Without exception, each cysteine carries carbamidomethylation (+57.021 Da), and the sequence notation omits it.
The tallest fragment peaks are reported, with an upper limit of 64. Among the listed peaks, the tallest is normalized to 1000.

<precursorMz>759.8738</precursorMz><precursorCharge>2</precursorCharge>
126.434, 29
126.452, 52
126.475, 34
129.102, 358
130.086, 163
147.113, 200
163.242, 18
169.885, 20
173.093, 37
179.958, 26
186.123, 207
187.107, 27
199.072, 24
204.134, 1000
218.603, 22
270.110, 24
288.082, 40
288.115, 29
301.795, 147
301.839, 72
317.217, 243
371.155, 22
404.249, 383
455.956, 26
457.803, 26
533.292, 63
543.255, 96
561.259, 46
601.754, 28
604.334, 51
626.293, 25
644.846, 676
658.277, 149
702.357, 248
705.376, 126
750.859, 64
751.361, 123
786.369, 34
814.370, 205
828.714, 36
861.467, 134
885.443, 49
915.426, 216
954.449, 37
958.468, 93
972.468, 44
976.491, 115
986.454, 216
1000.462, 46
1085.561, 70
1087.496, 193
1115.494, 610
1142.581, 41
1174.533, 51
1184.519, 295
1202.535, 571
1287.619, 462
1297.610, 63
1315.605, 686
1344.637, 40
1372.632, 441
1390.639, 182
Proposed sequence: DDGVRDGVTAESLGK, 99%
PTMs: none | Chemical formula: C61H103N19O26 | Share of listed intensity explained: 88% | Bond coverage: 12 of 14 | Protein match: acetyl-CoA C-acyltransferase (SMACR_03432, A0A8S8ZM99) | Protein positions: 243-257 | Taxon: Sordaria macrospora
Marked peaks: 147.113 -> y1 +K, 204.134 -> y2 +G, 317.217 -> y3 +L, 404.249 -> y4 +S, 533.292 -> y5 +E, 604.334 -> y6 +A, 705.376 -> y7 +T, 861.467 -> y9 +GV, 976.491 -> y10 +D, 644.846 -> y13++ +GVR, 702.357 -> y14++ +D, 288.082 -> b3 +DDG, 543.255 -> b5 +VR, 658.277 -> b6 +D, 814.370 -> b8 +GV, 915.426 -> b9 +T, 986.454 -> b10 +A, 1115.494 -> b11 +E, 1202.535 -> b12 +S, 1315.605 -> b13 +L, 1372.632 -> b14 +G, 129.102 -> y1-H2O, 130.086 -> y1-NH3, 186.123 -> y2-H2O, 187.107 -> y2-NH3, 958.468 -> y10-H2O, 1184.519 -> b12-H2O, 1297.610 -> b13-H2O, 786.369 -> a8, 1087.496 -> a11, 1174.533 -> a12, 1287.619 -> a13, 1344.637 -> a14, 750.859 -> precursor-H2O++, 751.361 -> precursor-NH3++, 173.093 -> internal-TA

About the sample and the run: The sample originates from Sordaria macrospora. The proteins underwent trypsin digestion.